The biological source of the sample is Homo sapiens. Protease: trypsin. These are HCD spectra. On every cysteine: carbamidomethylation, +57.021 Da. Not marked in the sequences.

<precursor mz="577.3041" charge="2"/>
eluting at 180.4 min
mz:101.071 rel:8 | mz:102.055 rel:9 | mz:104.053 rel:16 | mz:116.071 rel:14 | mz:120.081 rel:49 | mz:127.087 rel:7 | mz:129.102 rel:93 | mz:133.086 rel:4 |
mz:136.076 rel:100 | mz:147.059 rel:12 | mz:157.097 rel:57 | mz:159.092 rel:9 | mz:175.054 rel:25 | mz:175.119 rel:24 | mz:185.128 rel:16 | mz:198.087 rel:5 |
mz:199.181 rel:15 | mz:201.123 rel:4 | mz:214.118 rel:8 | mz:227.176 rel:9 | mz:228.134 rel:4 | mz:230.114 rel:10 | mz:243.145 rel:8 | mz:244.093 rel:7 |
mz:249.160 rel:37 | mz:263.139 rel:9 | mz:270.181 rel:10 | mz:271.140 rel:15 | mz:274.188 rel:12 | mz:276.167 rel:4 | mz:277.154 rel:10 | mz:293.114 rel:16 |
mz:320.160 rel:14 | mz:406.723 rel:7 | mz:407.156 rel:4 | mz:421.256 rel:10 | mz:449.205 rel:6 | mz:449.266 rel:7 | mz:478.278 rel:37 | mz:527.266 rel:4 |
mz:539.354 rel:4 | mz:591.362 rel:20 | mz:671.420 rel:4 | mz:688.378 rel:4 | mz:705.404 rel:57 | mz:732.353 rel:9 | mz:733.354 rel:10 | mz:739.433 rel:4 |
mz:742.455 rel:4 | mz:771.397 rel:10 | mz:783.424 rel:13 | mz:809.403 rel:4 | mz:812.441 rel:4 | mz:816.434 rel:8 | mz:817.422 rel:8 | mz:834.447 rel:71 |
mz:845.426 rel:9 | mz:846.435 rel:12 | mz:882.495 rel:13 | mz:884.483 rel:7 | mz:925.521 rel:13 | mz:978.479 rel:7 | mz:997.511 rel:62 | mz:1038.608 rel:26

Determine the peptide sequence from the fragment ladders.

Converting the precursor at m/z 577.3041 (2+) to neutral mass gives 1152.594 Da.

y series, C-terminal residue first, counted from water plus a proton (19.018):
y1 175.119: +156.101 = R
y2 274.188: +99.069 = V
y3 421.256: +147.068 = F
y4 478.278: +57.022 = G
y5 591.362: +113.084 = L/I
y6 705.404: +114.042 = N
y7 834.447: +129.043 = E
y8 997.511: +163.064 = Y
MH+ minus the last y ion: 156.09 = perhaps R, or G + V (order unknown)

b series, N-terminal residue first, counted from a proton (1.007):
b? 157.097: +156.090 = perhaps R, or G + V (order unknown)
b? 320.160: +163.063 = Y
b? 449.205: +129.045 = E
b? 733.354: +284.149 = perhaps Q + R (order unknown)
(MH+ - H2O) less the final b ion: 402.24 = residues left unassigned

These steps get as far as <gap 156.090>YENLGFVR, leaving the gaps open. I and L are not distinguished.

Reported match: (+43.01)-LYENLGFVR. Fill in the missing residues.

156.090 Da is (+43.01)-L, whose residues add up to 156.090.
Peptide mass: 1152.593 Da (calculated).

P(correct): 0.99
Fragment assignments:
immonium Y	136.076
a1	129.102
y7	834.447
y8	997.511
y6	705.404
b1	157.097
immonium F	120.081
y4	478.278
y1	175.119
y5	591.362
int(YE)	293.114
b2	320.160
y2	274.188
y3	421.256
b6	733.354
immonium E	102.055
y7-18	816.434
y7-17	817.422
int(EN)	244.093
b3	449.205
y6-17	688.378
int(NL)	228.134
int(YEN)	407.156